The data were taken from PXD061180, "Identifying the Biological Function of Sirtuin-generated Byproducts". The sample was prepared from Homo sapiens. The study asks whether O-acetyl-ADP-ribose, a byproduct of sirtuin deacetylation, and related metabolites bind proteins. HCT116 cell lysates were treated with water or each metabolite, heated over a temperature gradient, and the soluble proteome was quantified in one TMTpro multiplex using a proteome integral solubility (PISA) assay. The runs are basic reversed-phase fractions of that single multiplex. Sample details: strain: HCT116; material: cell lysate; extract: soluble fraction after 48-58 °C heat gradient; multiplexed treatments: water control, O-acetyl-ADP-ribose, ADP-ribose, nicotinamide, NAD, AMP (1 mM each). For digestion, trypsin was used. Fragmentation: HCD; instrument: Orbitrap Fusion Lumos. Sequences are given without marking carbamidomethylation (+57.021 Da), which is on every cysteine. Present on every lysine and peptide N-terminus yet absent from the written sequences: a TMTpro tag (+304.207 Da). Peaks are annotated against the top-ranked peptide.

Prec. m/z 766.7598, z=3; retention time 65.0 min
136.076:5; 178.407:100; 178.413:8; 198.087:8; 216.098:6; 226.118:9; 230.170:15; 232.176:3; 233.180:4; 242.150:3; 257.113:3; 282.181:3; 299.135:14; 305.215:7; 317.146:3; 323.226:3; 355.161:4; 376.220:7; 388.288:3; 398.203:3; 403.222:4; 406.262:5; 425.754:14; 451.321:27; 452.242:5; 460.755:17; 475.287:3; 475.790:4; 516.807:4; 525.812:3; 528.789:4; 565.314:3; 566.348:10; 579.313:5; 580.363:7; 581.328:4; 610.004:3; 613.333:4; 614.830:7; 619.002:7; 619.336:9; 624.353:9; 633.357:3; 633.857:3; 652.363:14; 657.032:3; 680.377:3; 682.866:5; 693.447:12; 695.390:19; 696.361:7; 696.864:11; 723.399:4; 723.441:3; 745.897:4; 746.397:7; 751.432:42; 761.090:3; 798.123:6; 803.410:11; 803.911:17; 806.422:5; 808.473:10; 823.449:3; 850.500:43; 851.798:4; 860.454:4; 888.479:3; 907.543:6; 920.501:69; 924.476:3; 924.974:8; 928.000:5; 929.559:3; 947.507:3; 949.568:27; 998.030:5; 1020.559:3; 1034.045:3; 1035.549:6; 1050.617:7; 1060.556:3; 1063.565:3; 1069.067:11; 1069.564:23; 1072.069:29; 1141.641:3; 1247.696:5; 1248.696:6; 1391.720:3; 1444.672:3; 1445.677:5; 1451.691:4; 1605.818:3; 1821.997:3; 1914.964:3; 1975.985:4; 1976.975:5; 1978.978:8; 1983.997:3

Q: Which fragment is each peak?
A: 451.321 y(1), 566.348 y(2), 695.390 y(3), 823.449 y(4), 920.501 y(5), 460.755 y(5)++, 581.328 b(2), 652.363 b(3), 751.432 b(4), 850.500 b(5), 949.568 b(6), 1050.617 b(7), 806.422 y(4)-NH3, 403.222 y(4)-H2O++, 452.242 y(5)-NH3++, 1247.696 b(9)-H2O, 723.441 a(4), 761.090 parent-NH3+++, 299.135 TNT-H2O internal, 317.146 TNT internal, 355.161 PQE internal, 305.215 whole tag, 1248.696 b(9)-H2O isotope

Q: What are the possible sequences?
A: FEAVVVTNTIPQEDK
Confidence in the match: 0.90

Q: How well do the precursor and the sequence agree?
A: Error in ppm: -8.2 (calculated m/z 766.7661).

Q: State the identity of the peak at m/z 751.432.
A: At m/z 751.432: b(4), corresponding to the first 4 residues (FEAV), charge 1+.

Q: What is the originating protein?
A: Ribose-phosphate pyrophosphokinase 1 (PRPS1, P60891), residues 266 to 280 (other genes whose proteins hold it: 1).